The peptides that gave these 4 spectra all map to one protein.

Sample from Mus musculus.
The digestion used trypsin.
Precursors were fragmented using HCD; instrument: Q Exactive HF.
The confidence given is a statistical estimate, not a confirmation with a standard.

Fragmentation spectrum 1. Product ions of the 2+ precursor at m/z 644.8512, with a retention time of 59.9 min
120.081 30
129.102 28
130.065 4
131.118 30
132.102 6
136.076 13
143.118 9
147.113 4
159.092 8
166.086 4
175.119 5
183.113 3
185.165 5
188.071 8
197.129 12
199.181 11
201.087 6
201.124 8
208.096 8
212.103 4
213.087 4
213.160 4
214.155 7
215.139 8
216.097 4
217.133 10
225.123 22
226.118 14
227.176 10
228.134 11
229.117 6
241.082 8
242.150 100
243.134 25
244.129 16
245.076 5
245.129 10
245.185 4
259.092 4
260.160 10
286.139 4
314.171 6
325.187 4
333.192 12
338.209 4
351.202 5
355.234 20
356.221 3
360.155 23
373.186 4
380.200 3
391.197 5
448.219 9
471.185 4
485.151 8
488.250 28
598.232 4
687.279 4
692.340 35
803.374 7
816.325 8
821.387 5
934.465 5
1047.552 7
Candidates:
1. LQLLEPFDKW (secure, 99%)
Identified fragments: imm(F) (120.081); imm(W) (159.092); a2 (214.155); b2-17 (225.123); b2 (242.150); y2 (333.192); b3-17 (338.209); b3 (355.234); int. PFD (360.155); int. FDK (391.197); y3 (448.219); int. PFDK (488.250); y5 (692.340); y6-18 (803.374); y6 (821.387); y7 (934.465); y8 (1047.552)

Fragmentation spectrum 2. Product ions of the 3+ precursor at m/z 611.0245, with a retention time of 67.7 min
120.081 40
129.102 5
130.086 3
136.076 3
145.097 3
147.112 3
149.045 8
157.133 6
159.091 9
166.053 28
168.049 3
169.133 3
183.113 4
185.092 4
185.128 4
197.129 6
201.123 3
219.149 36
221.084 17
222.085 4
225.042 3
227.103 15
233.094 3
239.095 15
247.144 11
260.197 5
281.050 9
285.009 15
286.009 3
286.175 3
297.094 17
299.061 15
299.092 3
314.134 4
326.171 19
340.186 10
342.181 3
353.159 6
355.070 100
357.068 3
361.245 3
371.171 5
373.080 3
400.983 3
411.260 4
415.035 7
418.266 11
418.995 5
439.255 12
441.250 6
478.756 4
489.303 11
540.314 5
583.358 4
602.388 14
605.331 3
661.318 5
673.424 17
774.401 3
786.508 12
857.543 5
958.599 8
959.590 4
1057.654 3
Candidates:
1. FVTSPEIVTALAIAGTLK (secure, 99%)
Identified fragments: imm(F) (120.081); y1-18 (129.102); y1-17 (130.086); y1 (147.112); y4-17(2+) (201.123); a2 (219.149); b2 (247.144); y2 (260.197); int. TAL (286.175); int. SPE (314.134); int. PEI (340.186); y3 (361.245); y4 (418.266); int. PEIV (439.255); y5 (489.303); y6 (602.388); b6 (661.318); y7 (673.424); b7 (774.401); y8 (786.508); y9 (857.543); y10 (958.599); y11 (1057.654)

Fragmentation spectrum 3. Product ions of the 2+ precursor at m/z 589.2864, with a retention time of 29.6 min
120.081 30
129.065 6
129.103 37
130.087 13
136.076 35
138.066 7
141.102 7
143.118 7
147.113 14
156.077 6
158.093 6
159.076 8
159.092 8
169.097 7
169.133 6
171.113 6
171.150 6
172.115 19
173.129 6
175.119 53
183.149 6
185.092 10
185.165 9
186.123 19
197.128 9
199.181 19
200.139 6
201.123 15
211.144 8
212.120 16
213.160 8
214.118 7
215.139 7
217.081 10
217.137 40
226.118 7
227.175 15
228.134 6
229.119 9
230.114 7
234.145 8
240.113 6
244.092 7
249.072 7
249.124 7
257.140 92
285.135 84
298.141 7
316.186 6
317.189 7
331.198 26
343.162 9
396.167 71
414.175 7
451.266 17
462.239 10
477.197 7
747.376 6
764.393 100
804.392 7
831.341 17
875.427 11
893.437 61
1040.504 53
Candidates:
1. HFEPSEYIR (secure, 99%)
Identified fragments: imm(F) (120.081); imm(Y) (136.076); y1-17 (158.093); y1 (175.119); int. PS (185.092); int. SE (217.081); a2 (257.140); b2 (285.135); b3-18 (396.167); b3 (414.175); y3 (451.266); int. PSEY (477.197); y6 (764.393); y7-18 (875.427); y7 (893.437); y8 (1040.504)

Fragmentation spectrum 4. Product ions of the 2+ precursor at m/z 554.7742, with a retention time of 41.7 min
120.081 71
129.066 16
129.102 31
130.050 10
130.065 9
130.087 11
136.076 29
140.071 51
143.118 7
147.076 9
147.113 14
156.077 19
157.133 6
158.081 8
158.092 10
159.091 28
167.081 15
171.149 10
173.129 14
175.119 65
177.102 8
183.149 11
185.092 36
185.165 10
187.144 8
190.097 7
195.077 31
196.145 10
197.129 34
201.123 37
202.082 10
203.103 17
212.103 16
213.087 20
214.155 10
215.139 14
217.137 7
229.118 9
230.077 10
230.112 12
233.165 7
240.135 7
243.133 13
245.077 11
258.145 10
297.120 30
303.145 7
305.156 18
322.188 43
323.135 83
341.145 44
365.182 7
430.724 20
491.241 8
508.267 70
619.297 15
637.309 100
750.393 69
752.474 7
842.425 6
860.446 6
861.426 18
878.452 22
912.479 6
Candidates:
1. ETQIEWFR (secure, 99%)
Identified fragments: imm(F) (120.081); y1-17 (158.092); imm(W) (159.091); y1 (175.119); a2 (203.103); int. TQ-18 (212.103); b2-18 (213.087); int. IE-28 (215.139); int. TQ (230.112); int. IE (243.133); y2 (322.188); b3-18 (341.145); y6-18(2+) (430.724); y3-17 (491.241); y3 (508.267); y4-18 (619.297); y4 (637.309); y5 (750.393); y6-18 (860.446); y6-17 (861.426); y6 (878.452)

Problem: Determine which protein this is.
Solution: Aconitate hydratase, mitochondrial (Aco2, Q99KI0).

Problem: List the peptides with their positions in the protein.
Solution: HFEPSEYIR (36-44), FVTSPEIVTALAIAGTLK (489-506), LQLLEPFDKW (565-574), ETQIEWFR (760-767).

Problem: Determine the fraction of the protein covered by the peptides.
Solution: The protein has 780 residues and they cover 45 of them (6%).